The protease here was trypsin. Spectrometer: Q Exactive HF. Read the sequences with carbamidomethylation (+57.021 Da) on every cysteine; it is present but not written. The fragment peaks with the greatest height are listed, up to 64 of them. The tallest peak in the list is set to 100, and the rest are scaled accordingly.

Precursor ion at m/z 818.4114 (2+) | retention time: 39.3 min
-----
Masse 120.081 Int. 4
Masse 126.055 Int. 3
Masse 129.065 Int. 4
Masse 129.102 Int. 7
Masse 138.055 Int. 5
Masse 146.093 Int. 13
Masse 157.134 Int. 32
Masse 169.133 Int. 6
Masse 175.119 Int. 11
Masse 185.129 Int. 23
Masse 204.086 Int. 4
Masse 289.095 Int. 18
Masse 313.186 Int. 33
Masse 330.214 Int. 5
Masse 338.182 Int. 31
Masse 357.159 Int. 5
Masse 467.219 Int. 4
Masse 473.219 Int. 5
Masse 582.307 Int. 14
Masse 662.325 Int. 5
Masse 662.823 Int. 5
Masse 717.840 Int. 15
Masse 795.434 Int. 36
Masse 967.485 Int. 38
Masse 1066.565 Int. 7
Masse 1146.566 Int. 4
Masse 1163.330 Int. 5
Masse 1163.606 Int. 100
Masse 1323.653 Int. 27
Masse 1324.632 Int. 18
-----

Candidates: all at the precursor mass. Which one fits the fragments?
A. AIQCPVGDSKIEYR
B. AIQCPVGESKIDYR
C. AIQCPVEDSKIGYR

Choice A (AIQCPVGDSKIEYR).

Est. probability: 99%
Annotated peaks: 157.134 -> a2; 175.119 -> y1; 185.129 -> b2; 289.095 -> internal QC; 313.186 -> b3; 338.182 -> y2; 357.159 -> internal CPV; 467.219 -> y3; 473.219 -> b4; 582.307 -> y10(2+); 662.325 -> y11(2+); 662.823 -> y11(2+) M+1; 717.840 -> y12-NH3(2+); 795.434 -> y6; 967.485 -> y8; 1066.565 -> y9; 1146.566 -> y10-NH3; 1163.606 -> y10; 1323.653 -> y11